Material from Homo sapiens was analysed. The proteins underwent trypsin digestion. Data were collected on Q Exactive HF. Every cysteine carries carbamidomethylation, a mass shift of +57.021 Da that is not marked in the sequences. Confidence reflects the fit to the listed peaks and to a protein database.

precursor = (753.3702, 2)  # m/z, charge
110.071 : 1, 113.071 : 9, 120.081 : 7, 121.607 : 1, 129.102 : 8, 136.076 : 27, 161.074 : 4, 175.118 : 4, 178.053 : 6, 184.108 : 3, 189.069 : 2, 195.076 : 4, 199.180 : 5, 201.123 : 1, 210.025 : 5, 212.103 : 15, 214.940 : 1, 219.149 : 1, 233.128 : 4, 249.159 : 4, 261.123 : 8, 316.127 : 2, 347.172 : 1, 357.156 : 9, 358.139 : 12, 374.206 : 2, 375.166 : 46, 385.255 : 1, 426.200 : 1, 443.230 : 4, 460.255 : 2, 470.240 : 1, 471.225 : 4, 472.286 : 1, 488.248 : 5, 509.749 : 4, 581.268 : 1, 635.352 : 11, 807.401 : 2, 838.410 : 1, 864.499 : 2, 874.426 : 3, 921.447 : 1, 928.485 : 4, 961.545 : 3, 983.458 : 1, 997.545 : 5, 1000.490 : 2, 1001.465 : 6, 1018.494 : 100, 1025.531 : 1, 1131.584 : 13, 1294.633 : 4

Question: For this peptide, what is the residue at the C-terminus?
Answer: R (arginine).

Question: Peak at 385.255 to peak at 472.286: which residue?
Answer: Subtraction gives 87.031, which matches the residue mass of serine (S) (87.032).

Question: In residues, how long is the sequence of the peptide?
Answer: Residue count: 13.

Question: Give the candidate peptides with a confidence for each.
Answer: NPYIPNGDYSPLR - 0.99

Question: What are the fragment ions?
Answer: y1 (175.118) | y3 (385.255) | y4 (472.286) | y5 (635.352) | y7 (807.401) | y8 (921.447) | y9 (1018.494) | y9++ (509.749) | y10 (1131.584) | y11 (1294.633) | b2 (212.103) | b3 (375.166) | b4 (488.248) | y9-H2O (1000.490) | y9-NH3 (1001.465) | b2-NH3 (195.076) | b3-H2O (357.156) | b3-NH3 (358.139) | b4-H2O (470.240) | b4-NH3 (471.225) | a2 (184.108) | a3 (347.172) | a4 (460.255) | internal PY-CO (233.128) | internal PY (261.123) | internal PYI (374.206) | immonium Y (136.076)

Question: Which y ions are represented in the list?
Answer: y1, y3, y4, y5, y7, y8, y9, y10 and y11.

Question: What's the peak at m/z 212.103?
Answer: At m/z 212.103: b2, corresponding to the first 2 residues (NP), charge 1+.

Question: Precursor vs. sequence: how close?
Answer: Calc. m/z 753.3728, error -3.4 ppm.